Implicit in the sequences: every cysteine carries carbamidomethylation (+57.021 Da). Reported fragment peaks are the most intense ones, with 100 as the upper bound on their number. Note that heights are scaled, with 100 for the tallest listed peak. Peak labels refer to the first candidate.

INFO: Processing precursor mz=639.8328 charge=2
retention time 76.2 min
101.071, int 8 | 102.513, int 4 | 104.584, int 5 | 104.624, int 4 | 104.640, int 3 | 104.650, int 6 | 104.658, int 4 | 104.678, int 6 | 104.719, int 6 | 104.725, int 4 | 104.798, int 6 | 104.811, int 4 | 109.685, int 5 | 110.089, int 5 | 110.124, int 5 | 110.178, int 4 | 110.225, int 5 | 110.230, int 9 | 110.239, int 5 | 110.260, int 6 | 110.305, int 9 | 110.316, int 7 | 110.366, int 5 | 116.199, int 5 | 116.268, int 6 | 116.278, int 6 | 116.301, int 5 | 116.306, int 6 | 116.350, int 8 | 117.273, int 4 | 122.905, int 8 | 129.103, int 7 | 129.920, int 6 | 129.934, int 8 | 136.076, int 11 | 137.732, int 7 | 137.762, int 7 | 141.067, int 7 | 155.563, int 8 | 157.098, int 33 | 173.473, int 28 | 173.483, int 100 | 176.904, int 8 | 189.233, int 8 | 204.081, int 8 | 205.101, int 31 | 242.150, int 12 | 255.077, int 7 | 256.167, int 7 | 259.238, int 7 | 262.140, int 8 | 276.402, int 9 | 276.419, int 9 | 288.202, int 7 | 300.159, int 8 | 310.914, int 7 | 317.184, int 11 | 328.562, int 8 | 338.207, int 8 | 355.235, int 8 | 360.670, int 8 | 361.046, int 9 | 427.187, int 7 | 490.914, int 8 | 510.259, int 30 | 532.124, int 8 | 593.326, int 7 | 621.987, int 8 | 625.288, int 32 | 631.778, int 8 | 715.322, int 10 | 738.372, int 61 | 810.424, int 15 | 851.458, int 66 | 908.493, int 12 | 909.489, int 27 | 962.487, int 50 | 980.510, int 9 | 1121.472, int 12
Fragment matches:
262.140	y2 +DK
510.259	y4 +TF
625.288	y5 +D
738.372	y6 +L
851.458	y7 +L
300.159	b3 +ADL
129.103	y1-H2O
962.487	y8-NH3
355.235	LQL internal
101.071	immonium Q
Best match: ADLQLLDTFDK 99%
Theoretical neutral mass: 1277.6503 Da
Precursor mass error: +0.6 ppm
Explained intensity: 29%
Bond coverage: 6 of 10
Taxon: Nitratidesulfovibrio vulgaris
Precursor neutral mass: 1277.651 Da
Stretches of unproven order: A1-L3, T8-F9, D10-K11

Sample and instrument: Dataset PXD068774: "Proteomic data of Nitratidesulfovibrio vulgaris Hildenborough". Sample species: Nitratidesulfovibrio vulgaris str. Hildenborough. The study examines how the sulfonamide antibiotic sulfamethoxazole (SMX) affects the physiology and proteome of the sulfate-reducing bacterium Nitratidesulfovibrio vulgaris Hildenborough, which transforms SMX anaerobically. Triplicate cultures grown on hydrogen plus acetate with sulfate, with or without 100 µM SMX, and SMX cultures grown with lactate and sulfate were harvested in stationary phase for label-free shotgun proteomics. Sample details: strain: Hildenborough DSM 644; material: whole cell pellet; treatment: no sulfamethoxazole; dose: 0 µM; medium: hydrogen, acetate, sulfate; time: day 31, late stationary phase; extract: tryptic digest of crude extract. Proteins were digested with trypsin. These are HCD spectra acquired on Orbitrap Fusion.